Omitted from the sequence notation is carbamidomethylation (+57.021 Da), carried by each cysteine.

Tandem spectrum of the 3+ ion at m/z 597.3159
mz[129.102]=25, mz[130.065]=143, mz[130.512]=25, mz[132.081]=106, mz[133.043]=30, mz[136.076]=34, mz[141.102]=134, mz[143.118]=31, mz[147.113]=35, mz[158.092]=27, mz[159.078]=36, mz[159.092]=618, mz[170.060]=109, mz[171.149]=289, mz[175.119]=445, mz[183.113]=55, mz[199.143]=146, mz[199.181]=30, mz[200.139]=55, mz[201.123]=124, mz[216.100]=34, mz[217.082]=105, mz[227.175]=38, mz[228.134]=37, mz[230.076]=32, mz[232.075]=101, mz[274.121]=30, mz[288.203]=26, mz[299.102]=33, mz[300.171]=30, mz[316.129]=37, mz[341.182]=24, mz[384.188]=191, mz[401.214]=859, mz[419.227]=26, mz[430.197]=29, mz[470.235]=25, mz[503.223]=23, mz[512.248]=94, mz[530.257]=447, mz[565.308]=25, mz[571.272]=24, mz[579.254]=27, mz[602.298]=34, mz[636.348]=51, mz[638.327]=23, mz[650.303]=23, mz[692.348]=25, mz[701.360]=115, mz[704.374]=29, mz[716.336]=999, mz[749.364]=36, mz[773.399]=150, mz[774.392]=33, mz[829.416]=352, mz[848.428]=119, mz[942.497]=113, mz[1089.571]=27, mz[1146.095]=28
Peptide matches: {"VVACLSAFLLWEPER": "confident"}
PTMs: only the fixed ones | Molecular formula: C83H128N20O22S | Calculated monoisotopic mass: 1788.9233 Da | Error: +1.4 ppm | Intensity explained: 77% | Source protein: NAD(P)-binding domain-containing protein (A0A674H3V4) | Residues: 141-155 | Taxon: Taeniopygia guttata
What each peak is: [(175.119, "y1"), (401.214, "y3"), (530.257, "y4"), (716.336, "y5"), (829.416, "y6"), (942.497, "y7"), (1089.571, "y8"), (199.143, "b2"), (701.360, "b7"), (848.428, "b8"), (158.092, "y1-NH3"), (384.188, "y3-NH3"), (512.248, "y4-H2O"), (171.149, "a2"), (159.078, "internal SA"), (183.113, "internal LS-H2O"), (199.181, "internal LL-CO"), (201.123, "internal LS"), (227.175, "internal LL"), (232.075, "internal AC"), (274.121, "internal CL"), (300.171, "internal LW"), (316.129, "internal WE"), (419.227, "internal LSAF"), (133.043, "imm C(cam)"), (159.092, "imm W")]

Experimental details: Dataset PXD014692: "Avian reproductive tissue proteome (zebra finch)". Sample source (organism): Taeniopygia guttata. Gonads dounced in RIPA buffer, 150 µg protein run on NuPAGE gel, 4 molecular-weight fractions per sample, in-gel trypsin digestion, StageTip desalting; EASY-nLC 1200 C18 215-min gradient, Q Exactive HF Top20 DDA, MaxQuant LFQ. Sample conditions: run type: fraction series; extract: RIPA buffer protein extract, SDS-PAGE in-gel tryptic digest. Digestion was done with trypsin. Peptide fragmentation: HCD.